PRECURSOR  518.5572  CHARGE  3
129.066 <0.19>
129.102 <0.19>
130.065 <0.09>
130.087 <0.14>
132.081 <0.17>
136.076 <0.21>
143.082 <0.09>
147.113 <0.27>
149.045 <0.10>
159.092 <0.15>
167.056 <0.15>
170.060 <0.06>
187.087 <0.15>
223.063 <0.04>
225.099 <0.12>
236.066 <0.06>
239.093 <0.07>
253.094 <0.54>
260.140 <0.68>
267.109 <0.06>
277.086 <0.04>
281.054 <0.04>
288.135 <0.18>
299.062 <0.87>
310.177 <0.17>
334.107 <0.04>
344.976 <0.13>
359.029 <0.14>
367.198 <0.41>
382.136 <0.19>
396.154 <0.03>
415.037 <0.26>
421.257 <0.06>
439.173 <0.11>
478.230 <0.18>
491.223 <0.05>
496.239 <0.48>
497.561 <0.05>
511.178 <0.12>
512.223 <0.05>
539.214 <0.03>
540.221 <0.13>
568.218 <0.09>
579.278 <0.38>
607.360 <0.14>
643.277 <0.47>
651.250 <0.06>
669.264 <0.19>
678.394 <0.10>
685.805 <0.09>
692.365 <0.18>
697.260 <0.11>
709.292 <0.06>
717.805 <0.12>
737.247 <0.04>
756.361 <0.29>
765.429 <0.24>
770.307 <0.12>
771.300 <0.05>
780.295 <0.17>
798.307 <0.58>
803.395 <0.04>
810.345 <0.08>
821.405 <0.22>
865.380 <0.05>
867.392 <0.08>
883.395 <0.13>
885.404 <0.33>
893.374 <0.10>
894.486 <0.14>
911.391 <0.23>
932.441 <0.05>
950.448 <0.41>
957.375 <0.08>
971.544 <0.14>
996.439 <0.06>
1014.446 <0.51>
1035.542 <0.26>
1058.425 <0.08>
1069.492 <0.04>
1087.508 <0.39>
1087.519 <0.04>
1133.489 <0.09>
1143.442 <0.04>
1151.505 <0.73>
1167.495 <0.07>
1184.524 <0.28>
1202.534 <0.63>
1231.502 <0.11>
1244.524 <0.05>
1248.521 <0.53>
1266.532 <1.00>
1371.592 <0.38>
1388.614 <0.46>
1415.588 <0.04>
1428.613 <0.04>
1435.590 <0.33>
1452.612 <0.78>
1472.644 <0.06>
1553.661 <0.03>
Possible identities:
1. TWDHEELM[Oxidation]EGYK, firm
Modified residues: oxidation on M8
Calculated mass: 1552.6504 Da
Mass error: -0.4 ppm
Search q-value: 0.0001
Order not shown by the fragments: none
Identified fragments: 129.102 -> y(1)-H2O; 130.087 -> y(1)-NH3; 136.076 -> immonium Y; 147.113 -> y(1); 159.092 -> immonium W; 225.099 -> internal DH-CO; 253.094 -> internal DH; 260.140 -> a(2); 267.109 -> internal HE; 277.086 -> internal M[Oxidation]E; 288.135 -> b(2); 310.177 -> y(2); 334.107 -> internal M[Oxidation]EG; 367.198 -> y(3); 382.136 -> internal DHE; 396.154 -> internal HEE; 439.173 -> internal WDH; 478.230 -> y(4)-H2O; 496.239 -> y(4); 511.178 -> internal DHEE; 512.223 -> a(4); 540.221 -> b(4); 568.218 -> internal WDHE; 579.278 -> y(5)-CH4SO; 643.277 -> y(5); 651.250 -> b(5)-H2O; 669.264 -> b(5); 692.365 -> y(6)-CH4SO; 717.805 -> y(11)-H2O^2; 756.361 -> y(6); 770.307 -> a(6); 780.295 -> b(6)-H2O; 798.307 -> b(6); 821.405 -> y(7)-CH4SO; 867.392 -> y(7)-H2O; 883.395 -> a(7); 885.404 -> y(7); 893.374 -> b(7)-H2O; 911.391 -> b(7); 950.448 -> y(8)-CH4SO; 996.439 -> y(8)-H2O; 1014.446 -> y(8); 1058.425 -> b(8); 1087.508 -> y(9)-CH4SO; 1133.489 -> y(9)-H2O; 1151.505 -> y(9); 1202.534 -> y(10)-CH4SO; 1248.521 -> y(10)-H2O; 1266.532 -> y(10); 1388.614 -> y(11)-CH4SO; 1435.590 -> y(11)-NH3; 1452.612 -> y(11); 1553.661 -> parent

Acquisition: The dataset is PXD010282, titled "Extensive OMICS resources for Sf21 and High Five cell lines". Organisms in this study: Spodoptera frugiperda and Trichoplusia ni. Sample details: strain: High Five; material: cells; extract: tryptic peptides, high pH reversed-phase prefractionated; method: MaxQuant Andromeda peak list, HCD FTMS. Enzyme: trypsin. Peaks come from MaxQuant's processed lists, in which most multiply charged fragments are given as 1+.